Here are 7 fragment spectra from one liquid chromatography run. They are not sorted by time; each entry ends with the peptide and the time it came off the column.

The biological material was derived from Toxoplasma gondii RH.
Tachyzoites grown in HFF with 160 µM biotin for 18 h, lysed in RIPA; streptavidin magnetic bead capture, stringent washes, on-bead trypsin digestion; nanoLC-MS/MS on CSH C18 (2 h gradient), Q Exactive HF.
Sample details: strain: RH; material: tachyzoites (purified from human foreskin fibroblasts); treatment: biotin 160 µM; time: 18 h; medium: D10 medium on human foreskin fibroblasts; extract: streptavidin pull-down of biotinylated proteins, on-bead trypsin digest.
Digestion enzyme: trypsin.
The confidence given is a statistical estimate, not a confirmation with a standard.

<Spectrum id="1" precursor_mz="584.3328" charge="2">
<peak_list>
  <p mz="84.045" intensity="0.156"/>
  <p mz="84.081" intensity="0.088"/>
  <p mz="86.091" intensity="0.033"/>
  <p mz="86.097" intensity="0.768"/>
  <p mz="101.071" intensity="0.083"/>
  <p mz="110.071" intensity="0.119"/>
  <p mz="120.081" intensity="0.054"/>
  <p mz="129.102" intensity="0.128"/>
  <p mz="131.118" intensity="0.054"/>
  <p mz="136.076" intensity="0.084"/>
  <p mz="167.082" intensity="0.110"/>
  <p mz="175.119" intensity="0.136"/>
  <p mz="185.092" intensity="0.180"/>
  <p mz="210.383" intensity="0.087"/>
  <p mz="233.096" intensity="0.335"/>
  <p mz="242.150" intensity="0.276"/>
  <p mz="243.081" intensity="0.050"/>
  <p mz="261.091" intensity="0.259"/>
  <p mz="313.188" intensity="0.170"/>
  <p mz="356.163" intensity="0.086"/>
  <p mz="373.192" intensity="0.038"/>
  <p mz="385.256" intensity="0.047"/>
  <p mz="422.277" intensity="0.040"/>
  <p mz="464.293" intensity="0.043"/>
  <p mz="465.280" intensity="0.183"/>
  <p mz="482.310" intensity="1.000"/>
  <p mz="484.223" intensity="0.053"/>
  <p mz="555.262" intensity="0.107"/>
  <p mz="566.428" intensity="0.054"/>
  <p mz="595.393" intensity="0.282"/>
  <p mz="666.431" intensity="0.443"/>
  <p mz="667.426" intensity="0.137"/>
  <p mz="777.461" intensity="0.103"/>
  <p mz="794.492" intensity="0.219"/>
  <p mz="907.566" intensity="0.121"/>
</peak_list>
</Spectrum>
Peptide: EMLQALPPLR
How sure: 99%
Not ruled out: none
Explained peaks:
ion	m/z
immonium E-H2O	84.045
immonium L/I	86.097
immonium Q	101.071
y_1	175.119
a_2	233.096
internal LQ	242.150
b_2-H2O	243.081
b_2	261.091
internal LQA	313.188
b_3-H2O	356.163
internal MLQ	373.192
y_3	385.256
y_4-NH3	465.280
y_4	482.310
b_4-H2O	484.223
b_5-H2O	555.262
y_5	595.393
y_6	666.431
y_7-NH3	777.461
y_7	794.492
y_8	907.566
Eluted at 72.5 min

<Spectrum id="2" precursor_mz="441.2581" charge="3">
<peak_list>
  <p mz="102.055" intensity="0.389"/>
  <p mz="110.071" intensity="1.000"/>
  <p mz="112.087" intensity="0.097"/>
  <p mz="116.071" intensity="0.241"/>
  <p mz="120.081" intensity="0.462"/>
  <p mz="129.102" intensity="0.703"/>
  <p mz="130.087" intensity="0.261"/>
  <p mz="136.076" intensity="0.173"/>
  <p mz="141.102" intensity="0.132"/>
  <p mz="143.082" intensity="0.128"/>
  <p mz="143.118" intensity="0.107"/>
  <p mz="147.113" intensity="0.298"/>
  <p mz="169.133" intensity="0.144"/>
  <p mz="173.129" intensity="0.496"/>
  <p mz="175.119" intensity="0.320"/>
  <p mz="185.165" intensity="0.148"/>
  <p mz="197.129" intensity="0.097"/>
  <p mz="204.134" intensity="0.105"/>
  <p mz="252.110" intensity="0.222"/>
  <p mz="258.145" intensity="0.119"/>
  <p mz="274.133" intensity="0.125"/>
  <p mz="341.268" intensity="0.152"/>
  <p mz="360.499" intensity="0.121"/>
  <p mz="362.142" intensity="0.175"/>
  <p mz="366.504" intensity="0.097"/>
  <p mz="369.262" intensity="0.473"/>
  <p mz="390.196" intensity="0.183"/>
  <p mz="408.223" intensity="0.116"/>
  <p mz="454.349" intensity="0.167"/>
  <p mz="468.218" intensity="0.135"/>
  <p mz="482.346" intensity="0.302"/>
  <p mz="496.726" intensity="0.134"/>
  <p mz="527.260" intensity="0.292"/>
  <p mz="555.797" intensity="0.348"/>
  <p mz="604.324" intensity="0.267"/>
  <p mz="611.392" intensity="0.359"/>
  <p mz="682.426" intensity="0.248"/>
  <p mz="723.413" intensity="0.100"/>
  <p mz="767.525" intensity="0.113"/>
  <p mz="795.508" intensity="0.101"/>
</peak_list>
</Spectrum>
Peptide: RVLIEAIHNEK
How sure: 99%
Not ruled out: none
Explained peaks:
ion	m/z
immonium E	102.055
immonium H	110.071
immonium R-NH3	112.087
b_2-NH3++	120.081
y_1-H2O	129.102
y_1-NH3	130.087
y_1	147.113
internal HN	252.110
y_2-H2O	258.145
a_3	341.268
b_3	369.262
y_3	390.196
a_4	454.349
b_4	482.346
y_4	527.260
b_5	611.392
b_6	682.426
b_7	795.508
Eluted at 28.1 min

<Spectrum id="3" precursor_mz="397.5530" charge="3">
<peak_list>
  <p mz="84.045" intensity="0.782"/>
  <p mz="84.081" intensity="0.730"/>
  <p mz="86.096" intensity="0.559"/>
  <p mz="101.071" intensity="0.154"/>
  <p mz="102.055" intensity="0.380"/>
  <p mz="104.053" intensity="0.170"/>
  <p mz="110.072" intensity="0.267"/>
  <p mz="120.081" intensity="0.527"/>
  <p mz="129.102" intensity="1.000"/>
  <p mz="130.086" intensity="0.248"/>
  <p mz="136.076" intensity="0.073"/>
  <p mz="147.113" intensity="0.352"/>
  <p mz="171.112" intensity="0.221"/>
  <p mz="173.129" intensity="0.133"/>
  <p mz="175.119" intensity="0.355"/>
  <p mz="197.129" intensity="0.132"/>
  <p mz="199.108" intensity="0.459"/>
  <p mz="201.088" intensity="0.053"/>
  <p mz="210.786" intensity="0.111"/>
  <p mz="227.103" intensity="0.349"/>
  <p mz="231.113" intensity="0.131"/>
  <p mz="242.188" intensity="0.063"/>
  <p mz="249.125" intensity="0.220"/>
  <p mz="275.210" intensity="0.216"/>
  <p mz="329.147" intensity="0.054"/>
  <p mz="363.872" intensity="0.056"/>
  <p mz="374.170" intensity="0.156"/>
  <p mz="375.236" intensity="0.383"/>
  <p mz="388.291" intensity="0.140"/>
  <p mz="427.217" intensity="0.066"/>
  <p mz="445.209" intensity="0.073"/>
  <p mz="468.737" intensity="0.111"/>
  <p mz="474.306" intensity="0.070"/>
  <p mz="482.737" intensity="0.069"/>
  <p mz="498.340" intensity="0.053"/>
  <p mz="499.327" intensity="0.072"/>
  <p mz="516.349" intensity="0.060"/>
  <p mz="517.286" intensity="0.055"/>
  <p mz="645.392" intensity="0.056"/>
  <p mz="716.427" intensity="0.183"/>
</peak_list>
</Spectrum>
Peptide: TPEFAEQIKK
How sure: 99%
Not ruled out: none
Explained peaks:
ion	m/z
immonium E-H2O	84.045
immonium K-NH3	84.081
immonium L/I	86.096
immonium Q	101.071
immonium E	102.055
immonium F	120.081
y_1-H2O	129.102
y_1-NH3	130.086
y_1	147.113
a_2	171.112
b_2	199.108
y_2	275.210
internal AEQ	329.147
internal PEF	374.170
y_3	388.291
internal PEFA	445.209
y_4-H2O	498.340
y_4-NH3	499.327
y_4	516.349
y_5	645.392
y_6	716.427
Eluted at 29.1 min

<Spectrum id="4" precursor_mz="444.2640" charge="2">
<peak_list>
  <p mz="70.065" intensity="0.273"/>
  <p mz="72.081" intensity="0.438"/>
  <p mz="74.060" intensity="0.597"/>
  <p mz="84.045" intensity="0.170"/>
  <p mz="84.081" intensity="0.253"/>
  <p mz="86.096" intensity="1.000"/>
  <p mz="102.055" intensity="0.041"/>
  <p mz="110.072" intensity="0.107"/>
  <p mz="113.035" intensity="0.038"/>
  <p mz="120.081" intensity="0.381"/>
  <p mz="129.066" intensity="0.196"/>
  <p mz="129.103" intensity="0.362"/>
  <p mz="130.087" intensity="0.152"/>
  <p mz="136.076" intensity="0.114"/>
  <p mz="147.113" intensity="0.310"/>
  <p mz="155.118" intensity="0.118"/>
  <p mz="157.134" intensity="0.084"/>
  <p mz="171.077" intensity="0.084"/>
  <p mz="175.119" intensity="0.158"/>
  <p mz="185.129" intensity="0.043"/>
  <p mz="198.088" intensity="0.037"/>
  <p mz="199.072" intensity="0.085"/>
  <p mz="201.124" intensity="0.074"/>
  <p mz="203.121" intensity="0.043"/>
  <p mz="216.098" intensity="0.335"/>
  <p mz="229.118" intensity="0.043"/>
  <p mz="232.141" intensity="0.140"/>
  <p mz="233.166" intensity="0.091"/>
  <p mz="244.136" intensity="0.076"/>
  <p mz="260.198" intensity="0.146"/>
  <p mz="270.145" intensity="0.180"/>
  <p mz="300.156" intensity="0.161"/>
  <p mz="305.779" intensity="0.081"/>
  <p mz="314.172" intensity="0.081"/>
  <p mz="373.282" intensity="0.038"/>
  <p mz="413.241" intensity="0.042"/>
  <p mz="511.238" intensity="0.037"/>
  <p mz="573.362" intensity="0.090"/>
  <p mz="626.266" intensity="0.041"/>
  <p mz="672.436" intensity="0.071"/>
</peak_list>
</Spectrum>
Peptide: TNVEALIK
How sure: 99%
Not ruled out: none
Explained peaks:
ion	m/z
immonium V	72.081
a_1	74.060
immonium E-H2O	84.045
immonium K-NH3	84.081
immonium L/I	86.096
immonium E	102.055
y_1-H2O	129.103
y_1-NH3	130.087
y_1	147.113
internal AL-CO	157.134
internal AL	185.129
b_2-H2O	198.088
b_2-NH3	199.072
internal VE-CO	201.124
b_2	216.098
internal VE	229.118
y_2	260.198
internal VEA	300.156
internal EAL	314.172
y_3	373.282
internal VEAL	413.241
y_5	573.362
y_6	672.436
Eluted at 44.5 min

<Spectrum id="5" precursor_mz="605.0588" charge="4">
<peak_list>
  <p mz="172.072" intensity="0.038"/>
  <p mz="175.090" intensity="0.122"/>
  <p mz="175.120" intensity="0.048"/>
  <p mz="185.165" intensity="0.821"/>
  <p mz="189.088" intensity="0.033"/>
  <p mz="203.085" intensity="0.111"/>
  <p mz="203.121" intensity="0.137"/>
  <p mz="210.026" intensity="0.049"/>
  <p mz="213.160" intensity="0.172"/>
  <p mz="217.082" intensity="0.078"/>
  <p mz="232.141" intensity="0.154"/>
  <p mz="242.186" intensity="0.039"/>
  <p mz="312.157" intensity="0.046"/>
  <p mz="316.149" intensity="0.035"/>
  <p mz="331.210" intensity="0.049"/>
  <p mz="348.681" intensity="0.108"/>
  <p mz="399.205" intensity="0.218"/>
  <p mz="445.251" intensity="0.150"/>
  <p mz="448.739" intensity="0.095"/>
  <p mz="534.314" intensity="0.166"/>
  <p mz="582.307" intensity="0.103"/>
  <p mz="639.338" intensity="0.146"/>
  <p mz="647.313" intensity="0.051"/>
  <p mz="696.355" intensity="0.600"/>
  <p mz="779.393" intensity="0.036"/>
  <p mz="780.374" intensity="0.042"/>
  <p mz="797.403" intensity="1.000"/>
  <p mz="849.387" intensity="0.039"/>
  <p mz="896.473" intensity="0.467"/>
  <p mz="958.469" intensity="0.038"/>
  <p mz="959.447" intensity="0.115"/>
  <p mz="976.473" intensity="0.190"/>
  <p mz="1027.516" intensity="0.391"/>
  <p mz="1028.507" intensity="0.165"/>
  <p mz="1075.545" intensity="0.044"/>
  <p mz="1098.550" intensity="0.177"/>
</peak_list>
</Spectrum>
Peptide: IVDTLKFEAGNMAMVTGGHNVGR
How sure: 99%
Not ruled out: none
Explained peaks:
ion	m/z
internal GN	172.072
internal MA-CO	175.090
y_1	175.120
a_2	185.165
internal DT-CO	189.088
internal MA	203.085
b_2	213.160
internal DT	217.082
y_2	232.141
internal LK	242.186
internal VDT	316.149
y_3	331.210
y_7++	348.681
y_8++	399.205
y_4	445.251
y_9++	448.739
y_5	582.307
y_6	639.338
y_7	696.355
y_8-H2O	779.393
y_8-NH3	780.374
y_8	797.403
y_9	896.473
y_10	1027.516
y_11	1098.550
Eluted at 72.1 min

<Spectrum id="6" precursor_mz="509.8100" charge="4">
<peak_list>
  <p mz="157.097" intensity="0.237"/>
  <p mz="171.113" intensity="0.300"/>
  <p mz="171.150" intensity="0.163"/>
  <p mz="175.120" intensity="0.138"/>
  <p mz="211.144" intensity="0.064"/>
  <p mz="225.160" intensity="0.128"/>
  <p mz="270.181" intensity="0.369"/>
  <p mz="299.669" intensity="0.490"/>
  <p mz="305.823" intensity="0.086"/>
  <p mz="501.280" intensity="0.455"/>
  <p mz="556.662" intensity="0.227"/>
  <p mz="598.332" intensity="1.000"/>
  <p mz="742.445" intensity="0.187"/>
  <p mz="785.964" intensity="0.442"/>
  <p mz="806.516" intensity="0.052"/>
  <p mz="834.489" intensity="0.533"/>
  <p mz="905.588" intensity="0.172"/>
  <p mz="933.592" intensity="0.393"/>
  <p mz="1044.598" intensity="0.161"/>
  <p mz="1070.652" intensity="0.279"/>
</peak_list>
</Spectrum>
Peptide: LGVVPSGLLRPIVHPPTQR
How sure: 99%
Not ruled out: none
Explained peaks:
ion	m/z
internal GV	157.097
b_2	171.113
y_1	175.120
internal PI	211.144
b_3	270.181
y_5++	299.669
y_4	501.280
y_15+++	556.662
y_5	598.332
y_13++	742.445
y_14++	785.964
y_15++	834.489
y_9	1044.598
Eluted at 76.3 min

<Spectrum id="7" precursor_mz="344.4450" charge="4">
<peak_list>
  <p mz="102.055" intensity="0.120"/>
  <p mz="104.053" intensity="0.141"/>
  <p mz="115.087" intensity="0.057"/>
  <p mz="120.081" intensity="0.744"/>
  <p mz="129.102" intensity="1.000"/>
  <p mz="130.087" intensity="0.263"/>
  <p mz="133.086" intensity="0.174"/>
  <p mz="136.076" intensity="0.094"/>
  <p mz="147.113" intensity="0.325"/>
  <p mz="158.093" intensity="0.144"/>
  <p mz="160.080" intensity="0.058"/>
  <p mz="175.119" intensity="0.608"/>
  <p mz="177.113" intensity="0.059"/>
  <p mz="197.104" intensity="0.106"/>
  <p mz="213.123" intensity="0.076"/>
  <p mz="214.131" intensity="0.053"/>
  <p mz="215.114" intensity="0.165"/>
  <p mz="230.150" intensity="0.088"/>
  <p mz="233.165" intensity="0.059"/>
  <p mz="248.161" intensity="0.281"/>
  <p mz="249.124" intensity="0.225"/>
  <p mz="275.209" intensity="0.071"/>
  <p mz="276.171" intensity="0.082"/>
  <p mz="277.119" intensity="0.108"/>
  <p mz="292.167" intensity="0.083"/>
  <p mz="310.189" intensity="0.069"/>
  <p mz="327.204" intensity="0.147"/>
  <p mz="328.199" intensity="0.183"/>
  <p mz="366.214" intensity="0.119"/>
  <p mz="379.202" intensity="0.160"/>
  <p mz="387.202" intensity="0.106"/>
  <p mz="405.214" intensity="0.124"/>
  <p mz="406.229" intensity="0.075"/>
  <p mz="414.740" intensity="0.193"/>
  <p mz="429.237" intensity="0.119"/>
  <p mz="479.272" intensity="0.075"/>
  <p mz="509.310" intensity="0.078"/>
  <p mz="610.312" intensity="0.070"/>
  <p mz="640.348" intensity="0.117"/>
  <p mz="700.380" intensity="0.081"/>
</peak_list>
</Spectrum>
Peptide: KFELGRPPAMTK
How sure: 99%
Not ruled out: none
Explained peaks:
ion	m/z
immonium E	102.055
immonium M	104.053
immonium F	120.081
y_1-H2O	129.102
y_1-NH3	130.087
y_1	147.113
internal GR	214.131
y_2-H2O	230.150
y_2	248.161
internal FE-CO	249.124
b_2	276.171
internal FE	277.119
b_6++	366.214
y_3	379.202
b_3-H2O	387.202
b_3	405.214
b_7-NH3++	406.229
b_7++	414.740
y_8++	429.237
Eluted at 39.5 min